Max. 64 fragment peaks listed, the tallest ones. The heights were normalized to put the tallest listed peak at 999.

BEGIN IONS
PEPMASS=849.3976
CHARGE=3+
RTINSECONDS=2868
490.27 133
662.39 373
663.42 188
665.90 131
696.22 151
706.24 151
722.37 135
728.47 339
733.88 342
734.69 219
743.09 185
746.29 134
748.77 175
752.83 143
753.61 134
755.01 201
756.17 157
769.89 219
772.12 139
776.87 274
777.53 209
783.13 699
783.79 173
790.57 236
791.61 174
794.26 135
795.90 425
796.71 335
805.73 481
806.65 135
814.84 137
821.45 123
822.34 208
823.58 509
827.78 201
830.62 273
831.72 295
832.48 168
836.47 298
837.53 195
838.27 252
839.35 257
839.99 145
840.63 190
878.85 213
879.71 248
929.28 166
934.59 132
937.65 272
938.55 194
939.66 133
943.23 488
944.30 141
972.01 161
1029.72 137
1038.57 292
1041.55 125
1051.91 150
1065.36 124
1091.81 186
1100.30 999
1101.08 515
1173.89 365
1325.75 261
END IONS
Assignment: SLFPGH(+57.02)PHSAYEQTFQGDESVR (0.20); alternatively SLFPGHPHSAYE(+57.02)QTFQGDESVR (0.05); alternatively SLFPGHPH(+57.02)SAYEQTFQGDESVR (0.05)
The peaks do not settle the modification site.
Precursor neutral mass: 2545.171 Da
Interpreted peaks (first sequence): {"y4": 490.27, "y6": 662.39, "y7": 790.57, "y8": 937.65, "y9": 1038.57, "y18++": 1051.91, "y19++": 1100.30, "y19+++": 733.88, "y20++": 1173.89, "y20+++": 783.13, "b13++": 755.01, "b14++": 805.73, "b16++": 943.23, "y6 13C": 663.42, "y8 13C": 938.55}

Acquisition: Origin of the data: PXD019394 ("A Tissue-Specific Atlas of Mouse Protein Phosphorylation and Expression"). Species: Mus musculus. The sample: run type: fraction series; material: brain; extract: whole proteome, in-gel tryptic digest; fraction: 1. Digestion protease: trypsin. MS instrument: LTQ Orbitrap | fragmentation: CID. MS2 resolution: low (0.5 m/z tolerance).